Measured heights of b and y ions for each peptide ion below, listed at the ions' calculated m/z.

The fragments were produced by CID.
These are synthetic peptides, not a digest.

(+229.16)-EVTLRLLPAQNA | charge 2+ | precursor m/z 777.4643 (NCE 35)
(332.156, 60) <y3>, (359.213, 230) <b1>, (403.194, 30) <y4>, (441.761, 30) <y8^2+>, (458.281, 170) <b2>, (471.303, 130) <b6^2+>, (500.246, 460) <y5>, (527.845, 210) <b7^2+>, (559.329, 130) <b3>, (576.371, 420) <b8^2+>
(598.362, 70) <y11^2+>, (611.890, 200) <b9^2+>, (613.330, 150) <y6>, (672.413, 90) <b4>, (675.919, 939) <b10^2+>, (726.414, 70) <y7>, (732.940, 500) <b11^2+>, (828.514, 120) <b5>, (882.516, 100) <y8>, (941.598, 130) <b6>
(995.600, 130) <y9>, (1054.682, 999) <b7>, (1096.647, 200) <y10>, (1151.735, 20) <b8>, (1195.716, 260) <y11>, (1222.772, 100) <b9>, (1350.831, 70) <b10>

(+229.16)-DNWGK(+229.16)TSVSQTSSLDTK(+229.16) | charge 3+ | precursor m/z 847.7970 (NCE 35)
(345.197, 100) <b1>, (376.276, 80) <y1>, (459.240, 60) <b2>, (477.323, 669) <y2>, (530.303, 90) <b5^2+>, (580.827, 60) <b6^2+>, (592.350, 200) <y3>, (624.343, 180) <b7^2+>, (645.319, 70) <b3>, (647.856, 10) <y10^2+>
(673.877, 230) <b8^2+>, (702.341, 40) <b4>, (705.434, 120) <y4>, (717.393, 120) <b9^2+>, (781.422, 330) <b10^2+>, (792.466, 160) <y5>, (831.946, 90) <b11^2+>, (875.462, 140) <b12^2+>, (879.498, 200) <y6>, (918.978, 70) <b13^2+>
(920.525, 30) <y13^2+>, (949.036, 130) <y14^2+>, (975.520, 110) <b14^2+>, (980.546, 180) <y7>, (1033.034, 999) <b15^2+>, (1042.075, 110) <y15^2+>, (1059.599, 30) <b5>, (1083.558, 60) <b16^2+>, (1099.097, 260) <y16^2+>, (1108.605, 50) <y8>
(1160.646, 30) <b6>, (1195.637, 220) <y9>, (1247.678, 20) <b7>, (1294.705, 40) <y10>, (1346.747, 30) <b8>, (1381.737, 30) <y11>, (1433.779, 20) <b9>, (1482.785, 30) <y12>, (1561.838, 10) <b10>

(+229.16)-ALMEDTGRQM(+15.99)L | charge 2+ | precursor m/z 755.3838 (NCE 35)
(301.207, 62) <b1>, (414.291, 62) <b2>, (545.332, 62) <b3>, (552.289, 125) <b8^2+>, (616.319, 62) <b9^2+>, (674.374, 125) <b4>, (689.836, 562) <b10^2+>, (721.366, 687) <y6>, (789.401, 999) <b5>

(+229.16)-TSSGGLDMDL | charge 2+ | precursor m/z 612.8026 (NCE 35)
(247.129, 519) <y2>, (331.218, 60) <b1>, (378.169, 130) <y3>, (418.250, 110) <b2>, (493.196, 330) <y4>, (505.282, 190) <b3>, (562.303, 280) <b4>, (606.280, 30) <y5>, (619.325, 100) <b5>, (663.302, 140) <y6>
(720.323, 170) <y7>, (732.409, 999) <b6>, (807.355, 60) <y8>, (847.436, 679) <b7>, (894.387, 40) <y9>, (978.476, 799) <b8>, (1093.503, 310) <b9>

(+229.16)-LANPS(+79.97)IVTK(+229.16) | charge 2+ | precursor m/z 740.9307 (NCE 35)
(343.254, 160) <b1>, (345.242, 20) <y4^2+>, (376.276, 230) <y1>, (414.291, 180) <b2>, (477.323, 280) <y2>, (528.334, 999) <b3>, (534.289, 20) <y7^2+>, (576.392, 210) <y3>, (625.387, 80) <b4>, (689.476, 180) <y4>
(792.385, 10) <b5>, (856.474, 430) <y5>, (953.527, 310) <y6>, (1004.538, 90) <b7>, (1067.570, 60) <y7>, (1105.586, 30) <b8>, (1138.607, 70) <y8>

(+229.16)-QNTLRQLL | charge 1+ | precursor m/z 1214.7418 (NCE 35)
(358.229, 73) <b1>, (472.272, 171) <b2>, (529.346, 183) <y4>, (573.319, 353) <b3>, (642.430, 292) <y5>, (686.403, 463) <b4>, (743.477, 183) <y6>, (842.505, 975) <b5>, (857.520, 122) <y7>, (970.563, 402) <b6>
(1083.647, 999) <b7>

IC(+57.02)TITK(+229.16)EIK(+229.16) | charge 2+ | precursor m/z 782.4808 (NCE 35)
(375.170, 20) <b3>, (376.276, 999) <y1>, (473.783, 10) <b6^2+>, (488.254, 70) <b4>, (489.360, 739) <y2>, (538.305, 40) <b7^2+>, (589.301, 30) <b5>, (618.402, 40) <y3>, (645.924, 20) <y7^2+>, (725.939, 30) <y8^2+>
(946.559, 40) <b6>, (975.660, 10) <y4>, (1075.602, 769) <b7>, (1076.708, 440) <y5>, (1188.686, 739) <b8>, (1189.792, 370) <y6>